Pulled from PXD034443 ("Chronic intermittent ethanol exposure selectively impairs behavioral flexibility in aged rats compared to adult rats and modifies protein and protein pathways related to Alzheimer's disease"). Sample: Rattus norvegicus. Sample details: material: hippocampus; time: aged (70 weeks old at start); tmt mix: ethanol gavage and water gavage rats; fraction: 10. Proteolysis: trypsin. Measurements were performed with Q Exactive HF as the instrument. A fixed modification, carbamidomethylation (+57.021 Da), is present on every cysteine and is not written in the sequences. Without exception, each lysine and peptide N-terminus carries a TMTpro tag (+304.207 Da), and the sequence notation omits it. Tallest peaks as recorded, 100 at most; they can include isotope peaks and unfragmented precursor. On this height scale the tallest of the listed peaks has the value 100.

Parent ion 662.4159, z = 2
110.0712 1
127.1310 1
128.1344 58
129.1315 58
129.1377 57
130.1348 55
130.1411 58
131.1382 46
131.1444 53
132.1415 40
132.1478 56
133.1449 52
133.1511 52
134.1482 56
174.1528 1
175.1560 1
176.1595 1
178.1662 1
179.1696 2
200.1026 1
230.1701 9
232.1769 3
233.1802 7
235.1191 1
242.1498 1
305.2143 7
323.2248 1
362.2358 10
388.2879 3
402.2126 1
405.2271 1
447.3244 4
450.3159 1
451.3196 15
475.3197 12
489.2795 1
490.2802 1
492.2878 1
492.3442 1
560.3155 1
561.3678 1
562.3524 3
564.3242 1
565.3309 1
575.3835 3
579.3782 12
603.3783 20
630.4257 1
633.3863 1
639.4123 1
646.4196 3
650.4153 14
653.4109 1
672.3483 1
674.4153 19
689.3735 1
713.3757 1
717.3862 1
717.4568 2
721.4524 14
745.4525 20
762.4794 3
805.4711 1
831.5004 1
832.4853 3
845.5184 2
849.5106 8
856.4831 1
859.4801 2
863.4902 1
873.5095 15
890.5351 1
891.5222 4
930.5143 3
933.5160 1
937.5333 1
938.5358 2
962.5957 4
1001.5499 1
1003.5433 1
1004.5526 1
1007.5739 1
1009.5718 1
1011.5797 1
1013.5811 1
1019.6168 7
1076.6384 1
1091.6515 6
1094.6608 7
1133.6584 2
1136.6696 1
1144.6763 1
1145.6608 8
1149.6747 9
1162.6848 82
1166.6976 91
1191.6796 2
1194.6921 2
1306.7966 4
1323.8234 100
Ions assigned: [(127.1310, "tag reporter"), (128.1344, "tag reporter"), (129.1315, "tag reporter"), (129.1377, "tag reporter"), (130.1348, "tag reporter"), (130.1411, "tag reporter"), (131.1382, "tag reporter"), (131.1444, "tag reporter"), (132.1415, "tag reporter"), (132.1478, "tag reporter"), (133.1449, "tag reporter"), (133.1511, "tag reporter"), (134.1482, "tag reporter"), (305.2143, "intact tag"), (362.2358, "b1"), (447.3244, "a2"), (451.3196, "y1"), (475.3197, "b2"), (561.3678, "y2-18"), (562.3524, "y2-17"), (575.3835, "a3"), (579.3782, "y2"), (603.3783, "b3"), (633.3863, "y3-17"), (646.4196, "a4"), (650.4153, "y3"), (653.4109, "parent-18^2"), (674.4153, "b4"), (717.4568, "a5"), (721.4524, "y4"), (745.4525, "b5"), (832.4853, "y5-17"), (845.5184, "a6"), (849.5106, "y5"), (856.4831, "b6-17"), (873.5095, "b6"), (962.5957, "y6"), (1323.8234, "parent")]
Potential peptides: {"GLQAAQK": "confident"}
Error: +0.4 ppm | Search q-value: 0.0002 | Observed mass: 1322.817 Da